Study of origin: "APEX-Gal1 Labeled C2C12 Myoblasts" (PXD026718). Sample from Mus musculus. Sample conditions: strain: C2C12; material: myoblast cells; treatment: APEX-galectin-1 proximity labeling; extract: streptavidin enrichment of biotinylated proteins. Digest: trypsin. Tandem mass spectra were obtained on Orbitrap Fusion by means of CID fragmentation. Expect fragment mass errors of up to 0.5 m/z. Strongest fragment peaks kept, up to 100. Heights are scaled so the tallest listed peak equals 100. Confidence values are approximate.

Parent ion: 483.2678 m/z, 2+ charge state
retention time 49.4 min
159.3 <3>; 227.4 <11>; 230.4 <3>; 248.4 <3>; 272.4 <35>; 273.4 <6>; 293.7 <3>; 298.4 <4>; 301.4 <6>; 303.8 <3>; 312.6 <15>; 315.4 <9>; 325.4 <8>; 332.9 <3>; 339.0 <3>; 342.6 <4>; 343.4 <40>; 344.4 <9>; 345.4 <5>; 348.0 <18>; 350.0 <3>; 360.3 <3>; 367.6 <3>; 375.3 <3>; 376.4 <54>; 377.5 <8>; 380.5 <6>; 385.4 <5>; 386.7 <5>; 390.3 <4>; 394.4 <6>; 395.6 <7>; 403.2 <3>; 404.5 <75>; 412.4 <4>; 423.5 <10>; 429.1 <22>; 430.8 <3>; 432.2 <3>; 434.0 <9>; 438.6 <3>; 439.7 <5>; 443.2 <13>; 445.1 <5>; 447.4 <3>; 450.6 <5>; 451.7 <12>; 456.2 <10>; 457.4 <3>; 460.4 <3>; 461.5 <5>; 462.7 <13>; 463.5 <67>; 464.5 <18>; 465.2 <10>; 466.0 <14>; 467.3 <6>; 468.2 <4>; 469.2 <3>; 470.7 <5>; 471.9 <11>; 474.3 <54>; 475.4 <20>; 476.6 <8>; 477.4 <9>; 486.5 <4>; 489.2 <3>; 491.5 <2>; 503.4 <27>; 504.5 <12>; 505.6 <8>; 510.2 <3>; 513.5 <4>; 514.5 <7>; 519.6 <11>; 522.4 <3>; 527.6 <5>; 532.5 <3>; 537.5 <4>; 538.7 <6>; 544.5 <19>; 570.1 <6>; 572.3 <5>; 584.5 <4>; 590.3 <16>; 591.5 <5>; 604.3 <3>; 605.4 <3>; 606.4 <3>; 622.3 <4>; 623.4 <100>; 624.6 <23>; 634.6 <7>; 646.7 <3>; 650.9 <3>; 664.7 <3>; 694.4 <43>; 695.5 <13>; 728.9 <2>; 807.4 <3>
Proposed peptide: SALAC(+57.02)SK(+229.16) [99%]
Mods: carbamidomethylation on C5 and a TMT 6/10/11-plex tag on K7; Cleavages seen: 5 of 6; Protein's organism: Mus musculus
Ions assigned: y1 at 376.4 | y2 at 463.5 | y3 at 623.4 | y4 at 694.4 | y4²⁺ at 348.0 | y5²⁺ at 404.5 | b2 at 159.3 | b3 at 272.4 | b4 at 343.4 | b5 at 503.4 | b6 at 590.3 | y3-NH3 at 606.4 | b4-H2O at 325.4 | p-H2O²⁺ at 474.3 | y1 isotope at 377.5 | y2 isotope at 464.5 | b5 isotope at 504.5 | y3 isotope at 624.6 | y4 isotope at 695.5